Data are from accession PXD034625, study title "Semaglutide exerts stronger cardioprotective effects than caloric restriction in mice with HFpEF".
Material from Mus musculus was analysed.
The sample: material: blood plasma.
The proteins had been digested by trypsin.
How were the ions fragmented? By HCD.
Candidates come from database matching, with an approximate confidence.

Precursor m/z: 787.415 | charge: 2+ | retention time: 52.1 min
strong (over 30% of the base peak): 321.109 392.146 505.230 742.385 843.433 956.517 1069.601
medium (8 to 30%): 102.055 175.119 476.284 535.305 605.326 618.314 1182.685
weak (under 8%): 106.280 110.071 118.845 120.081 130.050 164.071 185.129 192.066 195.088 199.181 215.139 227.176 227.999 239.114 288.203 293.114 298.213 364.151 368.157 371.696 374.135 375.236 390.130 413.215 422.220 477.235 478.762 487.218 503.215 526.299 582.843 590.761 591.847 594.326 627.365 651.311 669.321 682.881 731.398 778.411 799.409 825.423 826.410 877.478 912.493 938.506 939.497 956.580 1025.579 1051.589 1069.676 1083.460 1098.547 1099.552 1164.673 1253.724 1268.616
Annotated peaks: y1 +R at 175.119, y2 +I at 288.203, y3 +S at 375.236, y4 +T at 476.284, y5 +E at 605.326, y6 +H at 742.385, y6++ at 371.696, y7 +T at 843.433, y7++ at 422.220, y8 +L at 956.517, y8++ at 478.762, y9 +L at 1069.601, y9++ at 535.305, y10 +L at 1182.685, y10++ at 591.847, y11 +A at 1253.724, y11++ at 627.365, b1 +[Formyl]-Y at 192.066, b2 +E at 321.109, b3 +A at 392.146, b4 +L at 505.230, b5 +L at 618.314, b6 +L at 731.398, b9 +THE at 1098.547, y7-H2O at 825.423, y7-NH3 at 826.410, y7-H2O++ at 413.215, y8-H2O at 938.506, y8-NH3 at 939.497, y9-H2O at 1051.589, y9-H2O++ at 526.299, y10-H2O at 1164.673, y10-H2O++ at 582.843, y12-H2O++ at 682.881, b3-H2O at 374.135, b4-H2O at 487.218, b11-H2O at 1268.616, a1 at 164.071, a2 at 293.114, a3 at 364.151, a4 at 477.235, precursor-H2O++ at 778.411, AL internal at 185.129, LL-CO internal at 199.181, LT internal at 215.139, LL internal at 227.176, TH internal at 239.114, ALL internal at 298.213, THE internal at 368.157, imm E at 102.055, imm H at 110.071, b9 isotope at 1099.552
Putative IDs:
* [Formyl]-YEALLLTHETSIR [0.90]
Mods: formylation on the N-terminus | Bonds covered: 12 of 12 | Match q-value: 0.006 | Protein match: Fibrinogen gamma chain (Fgg, Q8VCM7) | Protein's organism: Mus musculus | Order taken from the database: none